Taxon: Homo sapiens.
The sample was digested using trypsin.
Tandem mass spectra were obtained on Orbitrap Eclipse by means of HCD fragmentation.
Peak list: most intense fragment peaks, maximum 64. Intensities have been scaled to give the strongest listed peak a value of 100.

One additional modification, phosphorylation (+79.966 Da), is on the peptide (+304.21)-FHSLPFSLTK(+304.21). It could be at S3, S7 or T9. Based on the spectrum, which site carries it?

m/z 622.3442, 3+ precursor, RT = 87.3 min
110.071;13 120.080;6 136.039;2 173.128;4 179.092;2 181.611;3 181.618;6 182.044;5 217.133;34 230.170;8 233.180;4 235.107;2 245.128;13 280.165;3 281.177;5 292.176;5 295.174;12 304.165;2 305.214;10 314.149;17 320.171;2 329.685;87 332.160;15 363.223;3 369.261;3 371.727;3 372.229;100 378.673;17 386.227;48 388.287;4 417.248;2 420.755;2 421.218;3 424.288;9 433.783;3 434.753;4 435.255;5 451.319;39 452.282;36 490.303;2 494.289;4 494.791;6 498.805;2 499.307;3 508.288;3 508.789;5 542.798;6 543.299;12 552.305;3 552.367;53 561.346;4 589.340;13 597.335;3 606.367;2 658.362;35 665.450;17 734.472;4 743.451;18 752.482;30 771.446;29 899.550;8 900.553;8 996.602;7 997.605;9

S3 is the modified position, so the peptide reads (+304.21)-FHS(+79.97)LPFSLTK(+304.21). The signal assigned to b3++ at 378.673, y4 at 752.482 and y5 at 899.550 is compatible with S3 and not with S7. Evidence: y2 at 552.367, y3 at 665.450 and y4 at 752.482. Fits S3. Does not fit T9.

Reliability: 0.99
Fragment annotation: 451.319: y1; 552.367: y2; 665.450: y3; 752.482: y4; 899.550: y5; 996.602: y6; 498.805: y6++; 452.282: b1; 589.340: b2; 295.174: b2++; 378.673: b3++; 734.472: y4-H2O; 658.362: b3-H3PO4; 329.685: b3-H3PO4++; 771.446: b4-H3PO4; 386.227: b4-H3PO4++; 434.753: b5-H3PO4++; 508.288: b6-H3PO4++; 424.288: a1; 561.346: a2; 217.133: int(PF-CO); 235.107: int(FS); 245.128: int(PF); 314.149: int(PFS-H2O); 332.160: int(PFS); 110.071: immonium H; 120.080: immonium F; 305.214: intact tag; 499.307: y6++ M+1; 900.553: y5 M+1